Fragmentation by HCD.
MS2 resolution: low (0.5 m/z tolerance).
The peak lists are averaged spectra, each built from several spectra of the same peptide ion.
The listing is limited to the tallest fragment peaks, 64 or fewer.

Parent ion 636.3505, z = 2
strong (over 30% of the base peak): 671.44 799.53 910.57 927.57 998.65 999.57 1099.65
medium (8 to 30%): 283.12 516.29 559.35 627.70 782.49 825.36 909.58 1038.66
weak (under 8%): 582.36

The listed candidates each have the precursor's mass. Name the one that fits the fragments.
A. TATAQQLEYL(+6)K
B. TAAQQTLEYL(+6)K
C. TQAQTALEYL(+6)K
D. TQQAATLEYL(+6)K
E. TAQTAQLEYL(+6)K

A, namely TATAQQLEYL(+6)K. b and y ions that find a matching peak: 5 for A, 2 for B, 1 for C, 1 for D and 3 for E.

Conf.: high, 99%
Matched peaks:
  671.44 y5
  799.53 y6
  927.57 y7
  998.65 y8
  1099.65 y9
  782.49 y6-NH3
  909.58 y7-H2O
  910.57 y7-NH3
  825.36 b8-H2O
  627.70 parent-H2O(2+)
  999.57 y8 isotope